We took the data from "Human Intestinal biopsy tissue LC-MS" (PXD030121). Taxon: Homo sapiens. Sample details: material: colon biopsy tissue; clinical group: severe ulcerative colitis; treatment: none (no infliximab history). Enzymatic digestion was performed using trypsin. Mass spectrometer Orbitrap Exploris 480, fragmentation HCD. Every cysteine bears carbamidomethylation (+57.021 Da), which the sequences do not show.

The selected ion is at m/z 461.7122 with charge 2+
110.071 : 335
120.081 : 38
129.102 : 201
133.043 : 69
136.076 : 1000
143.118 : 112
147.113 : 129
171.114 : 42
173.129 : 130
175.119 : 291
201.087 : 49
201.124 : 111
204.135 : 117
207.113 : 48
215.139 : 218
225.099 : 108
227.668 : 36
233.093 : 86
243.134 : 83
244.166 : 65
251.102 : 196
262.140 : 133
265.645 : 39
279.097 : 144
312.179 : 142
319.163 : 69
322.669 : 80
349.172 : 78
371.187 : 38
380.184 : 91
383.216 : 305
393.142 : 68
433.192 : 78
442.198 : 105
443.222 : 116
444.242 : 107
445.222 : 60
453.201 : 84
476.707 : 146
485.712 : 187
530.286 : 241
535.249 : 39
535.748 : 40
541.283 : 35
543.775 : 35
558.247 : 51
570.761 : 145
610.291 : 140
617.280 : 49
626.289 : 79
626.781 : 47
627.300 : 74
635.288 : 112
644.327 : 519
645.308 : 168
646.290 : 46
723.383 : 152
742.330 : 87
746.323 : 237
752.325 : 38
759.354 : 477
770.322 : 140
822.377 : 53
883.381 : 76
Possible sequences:
1) YDNFAHR, 0.99
Modifications: none
Formula: C41H55N13O12
Calculated mass: 921.4093 Da
Precursor error: +0.6 ppm
Matched intensity: 49%
Order not fixed by the main ion series: none
Fragment assignments:
110.071 : 335 imm H
120.081 : 38 imm F
129.102 : 201 none
133.043 : 69 none
136.076 : 1000 imm Y
143.118 : 112 none
147.113 : 129 none
171.114 : 42 none
173.129 : 130 none
175.119 : 291 y1
201.087 : 49 none
201.124 : 111 none
204.135 : 117 none
207.113 : 48 none
215.139 : 218 none
225.099 : 108 none
227.668 : 36 none
233.093 : 86 none
243.134 : 83 none
244.166 : 65 none
251.102 : 196 a2
262.140 : 133 none
265.645 : 39 y4^2
279.097 : 144 b2
312.179 : 142 y2
319.163 : 69 none
322.669 : 80 y5^2
349.172 : 78 none
371.187 : 38 none
380.184 : 91 y6^2
383.216 : 305 y3
393.142 : 68 b3
433.192 : 78 none
442.198 : 105 none
443.222 : 116 none
444.242 : 107 none
445.222 : 60 none
453.201 : 84 p-NH3^2
476.707 : 146 none
485.712 : 187 none
530.286 : 241 y4
535.249 : 39 none
535.748 : 40 none
541.283 : 35 none
543.775 : 35 none
558.247 : 51 none
570.761 : 145 none
610.291 : 140 none
617.280 : 49 none
626.289 : 79 none
626.781 : 47 none
627.300 : 74 y5-NH3
635.288 : 112 none
644.327 : 519 y5
645.308 : 168 none
646.290 : 46 none
723.383 : 152 none
742.330 : 87 y6-NH3
746.323 : 237 none
752.325 : 38 none
759.354 : 477 y6
770.322 : 140 none
822.377 : 53 none
883.381 : 76 none
Likely interfering peptide: LEAVSHTSDMHR, charge 3, m/z 461.56; its peaks: b2 243.134, y3 443.222, y4 558.247, y6 746.323, y7 883.381